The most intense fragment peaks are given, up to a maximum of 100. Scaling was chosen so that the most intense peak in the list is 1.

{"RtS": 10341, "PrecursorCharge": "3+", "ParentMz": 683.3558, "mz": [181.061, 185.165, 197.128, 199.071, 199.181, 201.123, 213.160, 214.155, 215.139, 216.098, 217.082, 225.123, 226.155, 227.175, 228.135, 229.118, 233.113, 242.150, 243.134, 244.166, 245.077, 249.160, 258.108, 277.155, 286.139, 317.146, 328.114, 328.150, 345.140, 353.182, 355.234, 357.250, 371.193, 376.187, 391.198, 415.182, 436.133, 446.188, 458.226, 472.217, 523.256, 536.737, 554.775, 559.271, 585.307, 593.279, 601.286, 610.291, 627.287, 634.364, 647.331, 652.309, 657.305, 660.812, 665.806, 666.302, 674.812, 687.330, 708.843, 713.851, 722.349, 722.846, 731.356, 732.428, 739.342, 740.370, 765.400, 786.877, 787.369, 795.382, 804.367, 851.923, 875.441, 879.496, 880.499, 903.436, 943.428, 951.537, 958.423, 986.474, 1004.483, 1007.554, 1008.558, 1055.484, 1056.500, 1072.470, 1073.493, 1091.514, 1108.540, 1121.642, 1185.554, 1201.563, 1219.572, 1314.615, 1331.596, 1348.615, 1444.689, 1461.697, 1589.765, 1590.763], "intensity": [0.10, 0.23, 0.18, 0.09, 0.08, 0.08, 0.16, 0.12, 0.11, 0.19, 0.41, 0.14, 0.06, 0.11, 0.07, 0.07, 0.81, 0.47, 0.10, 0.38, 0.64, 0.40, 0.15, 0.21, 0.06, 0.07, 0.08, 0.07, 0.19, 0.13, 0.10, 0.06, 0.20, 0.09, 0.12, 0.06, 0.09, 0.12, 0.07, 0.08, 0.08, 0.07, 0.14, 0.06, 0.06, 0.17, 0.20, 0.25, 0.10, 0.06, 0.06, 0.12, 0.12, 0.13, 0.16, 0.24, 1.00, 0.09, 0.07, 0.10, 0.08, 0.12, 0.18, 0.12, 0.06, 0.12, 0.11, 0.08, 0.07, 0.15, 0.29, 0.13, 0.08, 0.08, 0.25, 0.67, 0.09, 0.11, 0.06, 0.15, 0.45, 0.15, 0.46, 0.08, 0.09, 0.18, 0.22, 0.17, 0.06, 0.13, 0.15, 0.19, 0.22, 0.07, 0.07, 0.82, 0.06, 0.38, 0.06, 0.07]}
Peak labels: y2 +VD = 233.11, b2 +YL = 277.16, b3 +N = 391.20, b6 +FHE = 804.37, b7 +V = 903.44, b8 +T = 1004.48, b9 +S = 1091.51, b10 +Q = 1219.57, b10++ = 610.29, b11 +E = 1348.62, b11++ = 674.81, b12 +L = 1461.70, b12++ = 731.36, b13 +Q = 1589.77, b13++ = 795.38, b14++ +L = 851.92, b8-H2O = 986.47, b10-H2O = 1201.56, b10-H2O++ = 601.29, b11-NH3 = 1331.60, b11-H2O++ = 665.81, b11-NH3++ = 666.30, b12-H2O++ = 722.35, b12-NH3++ = 722.85, b13-NH3++ = 786.88, a2 = 249.16, a7 = 875.44, internal LV-CO = 185.17, internal LL-CO = 199.18, internal VT = 201.12, internal LV = 213.16, internal LQ-CO = 214.16, internal EL-CO = 215.14, internal SQ = 216.10, internal EL-H2O = 225.12, internal LL = 227.18, internal LN = 228.14, internal EV = 229.12, internal LQ = 242.15, internal EL = 243.13, internal QE = 258.11, internal TSQ = 317.15, internal SQE = 345.14, internal QEL-H2O = 353.18, internal LQL = 355.23, internal QEL = 371.19, internal TSQE = 446.19, internal SQEL = 458.23, b13 isotope = 1590.76
Suggested sequence: YLNFHEVTSQELQLLVD (confidence 0.90)
Chemical formula: C93H142N22O30 | Theoretical neutral mass: 2047.0262 Da | Share of listed intensity explained: 62% | Backbone bonds with an ion: 12 of 16 | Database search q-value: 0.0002 | Organism: Chlorobaculum tepidum | Observed mass: 2047.046 Da | Residues the ladder does not order: Y1-L2, F4-E6, V16-D17

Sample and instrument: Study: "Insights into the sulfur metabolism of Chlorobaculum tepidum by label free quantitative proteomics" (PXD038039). The sample was taken from Chlorobaculum tepidum TLS. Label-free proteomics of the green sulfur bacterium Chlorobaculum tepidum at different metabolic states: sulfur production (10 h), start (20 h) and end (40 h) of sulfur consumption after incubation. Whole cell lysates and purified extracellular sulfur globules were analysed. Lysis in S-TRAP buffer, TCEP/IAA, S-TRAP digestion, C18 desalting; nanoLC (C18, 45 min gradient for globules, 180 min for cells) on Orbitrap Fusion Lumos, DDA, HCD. Sample details: material: whole cell lysate; time: 20 hours post incubation. The sample was digested using trypsin. The experiment used HCD for fragmentation.